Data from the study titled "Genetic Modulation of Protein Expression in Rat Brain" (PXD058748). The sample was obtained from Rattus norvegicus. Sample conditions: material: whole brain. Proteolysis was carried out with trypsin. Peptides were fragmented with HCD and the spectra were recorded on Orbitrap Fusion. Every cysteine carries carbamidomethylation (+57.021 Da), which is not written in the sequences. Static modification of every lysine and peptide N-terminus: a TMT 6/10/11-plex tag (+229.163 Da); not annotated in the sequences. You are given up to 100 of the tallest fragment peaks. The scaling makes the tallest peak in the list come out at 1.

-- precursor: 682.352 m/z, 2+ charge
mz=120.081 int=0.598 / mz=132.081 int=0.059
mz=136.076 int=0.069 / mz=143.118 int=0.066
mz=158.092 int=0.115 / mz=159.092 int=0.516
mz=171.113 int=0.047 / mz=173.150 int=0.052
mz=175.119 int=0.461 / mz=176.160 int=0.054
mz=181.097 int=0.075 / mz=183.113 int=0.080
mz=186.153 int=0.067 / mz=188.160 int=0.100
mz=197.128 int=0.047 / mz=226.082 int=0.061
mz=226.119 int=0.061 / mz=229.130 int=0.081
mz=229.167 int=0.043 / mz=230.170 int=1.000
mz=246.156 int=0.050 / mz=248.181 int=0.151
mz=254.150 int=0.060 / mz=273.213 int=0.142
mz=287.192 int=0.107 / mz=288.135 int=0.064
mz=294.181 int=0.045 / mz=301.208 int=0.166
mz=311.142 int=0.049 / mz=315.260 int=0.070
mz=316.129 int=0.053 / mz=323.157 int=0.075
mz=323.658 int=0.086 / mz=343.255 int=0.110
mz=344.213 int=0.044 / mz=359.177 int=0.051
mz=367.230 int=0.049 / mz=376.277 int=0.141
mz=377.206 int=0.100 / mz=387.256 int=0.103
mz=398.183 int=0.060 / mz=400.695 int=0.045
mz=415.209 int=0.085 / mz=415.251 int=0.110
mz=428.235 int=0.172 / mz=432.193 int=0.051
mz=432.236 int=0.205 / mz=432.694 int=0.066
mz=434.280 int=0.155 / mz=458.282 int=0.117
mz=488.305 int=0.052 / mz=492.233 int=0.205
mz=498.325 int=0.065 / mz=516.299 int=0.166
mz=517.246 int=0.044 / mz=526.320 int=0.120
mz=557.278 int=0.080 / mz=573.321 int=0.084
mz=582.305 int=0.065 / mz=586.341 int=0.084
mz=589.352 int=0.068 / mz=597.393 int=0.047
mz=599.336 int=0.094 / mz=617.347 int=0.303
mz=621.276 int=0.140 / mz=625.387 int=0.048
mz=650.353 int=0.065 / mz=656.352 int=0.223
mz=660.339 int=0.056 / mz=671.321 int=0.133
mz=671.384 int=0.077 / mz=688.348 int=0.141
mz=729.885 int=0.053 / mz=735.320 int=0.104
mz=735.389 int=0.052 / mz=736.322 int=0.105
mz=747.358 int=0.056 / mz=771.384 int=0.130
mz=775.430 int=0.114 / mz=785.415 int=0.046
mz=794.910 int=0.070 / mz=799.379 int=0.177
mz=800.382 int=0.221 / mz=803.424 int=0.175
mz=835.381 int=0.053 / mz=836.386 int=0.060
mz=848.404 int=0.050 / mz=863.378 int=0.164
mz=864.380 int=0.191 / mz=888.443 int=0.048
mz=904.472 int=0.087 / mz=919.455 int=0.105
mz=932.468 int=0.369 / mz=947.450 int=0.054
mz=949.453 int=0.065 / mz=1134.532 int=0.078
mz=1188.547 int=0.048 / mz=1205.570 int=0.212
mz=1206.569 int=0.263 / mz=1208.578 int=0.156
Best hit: GQTTWEWAR
Confidence in the match: 0.99
Mods: only the fixed ones
Molecular formula: C59[13C]4H91N16[15N]O17
Intensity explained: 37%
Backbone bonds with an ion: 8 of 8
From protein: Probable palmitoyltransferase ZDHHC24 (Zdhhc24, Q2TGI5)
Residues: 224-232
Species: Rattus norvegicus
Precursor neutral mass: 1362.689 Da
Explained peaks:
158.092: y1-NH3
159.092: immonium W
175.119: y1
229.130: y2-NH3
230.170: cleaved tag
246.156: y2
287.192: b1
387.256: a2
415.209: y3-NH3
415.251: b2
432.236: y3
488.305: a3
516.299: b3
589.352: a4
599.336: b4-H2O
617.347: b4
747.358: y5
775.430: a5
785.415: b5-H2O
803.424: b5
848.404: y6
904.472: a6
932.468: b6
949.453: y7